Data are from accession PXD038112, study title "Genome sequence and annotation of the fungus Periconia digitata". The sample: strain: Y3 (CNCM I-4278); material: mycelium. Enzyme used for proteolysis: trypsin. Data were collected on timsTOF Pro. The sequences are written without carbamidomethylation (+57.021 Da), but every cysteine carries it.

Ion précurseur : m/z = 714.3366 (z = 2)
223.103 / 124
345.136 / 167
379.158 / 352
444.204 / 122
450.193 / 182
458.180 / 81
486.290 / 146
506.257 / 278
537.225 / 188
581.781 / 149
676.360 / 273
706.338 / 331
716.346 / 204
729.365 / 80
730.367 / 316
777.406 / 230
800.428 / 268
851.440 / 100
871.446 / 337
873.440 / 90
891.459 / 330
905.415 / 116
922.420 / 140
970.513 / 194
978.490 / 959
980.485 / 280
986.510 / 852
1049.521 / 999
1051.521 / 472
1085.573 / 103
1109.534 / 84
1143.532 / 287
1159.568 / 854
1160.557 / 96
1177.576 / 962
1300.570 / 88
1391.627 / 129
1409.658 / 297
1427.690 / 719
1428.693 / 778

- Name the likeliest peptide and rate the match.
  SYQASNTAVEMVK 99%

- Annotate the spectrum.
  [(223.103, "a2"), (379.158, "b3"), (450.193, "b4"), (506.257, "y4"), (537.225, "b5"), (676.360, "y6"), (777.406, "y7"), (873.440, "y8-H2O"), (891.459, "y8"), (922.420, "b9"), (978.490, "y9"), (1049.521, "y10"), (1159.568, "y11-H2O"), (1160.557, "y11-NH3"), (1177.576, "y11")]

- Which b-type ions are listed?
  b3, b4, b5 and b9.